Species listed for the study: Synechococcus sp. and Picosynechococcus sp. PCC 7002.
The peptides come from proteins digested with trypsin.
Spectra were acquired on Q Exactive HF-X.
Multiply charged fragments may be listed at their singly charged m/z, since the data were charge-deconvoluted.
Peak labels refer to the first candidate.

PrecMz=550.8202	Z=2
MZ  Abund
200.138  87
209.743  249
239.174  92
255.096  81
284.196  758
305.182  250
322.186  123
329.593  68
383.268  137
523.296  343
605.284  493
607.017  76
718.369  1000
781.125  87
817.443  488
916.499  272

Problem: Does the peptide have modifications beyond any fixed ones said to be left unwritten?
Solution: No modification to report.

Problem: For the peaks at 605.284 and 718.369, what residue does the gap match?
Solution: Between the peaks lies a gap of 113.085, matching leucine or isoleucine (L/I), for which the residue mass is 113.084.

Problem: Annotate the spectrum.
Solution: 305.182 -> y3, 605.284 -> y6, 718.369 -> y7, 817.443 -> y8, 916.499 -> y9, 284.196 -> b3, 383.268 -> b4

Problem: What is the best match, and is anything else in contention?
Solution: AIVVIGNETGK 99%

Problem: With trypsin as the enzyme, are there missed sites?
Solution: Missed sites: 0.

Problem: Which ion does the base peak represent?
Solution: mz=718.369; ion=y7; description=the last 7 residues (IGNETGK), charge 1+

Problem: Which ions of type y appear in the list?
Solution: y3, y6, y7, y8 and y9.

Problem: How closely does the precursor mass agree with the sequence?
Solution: m/z calculated: 550.8191. Resulting error: +1.9 ppm.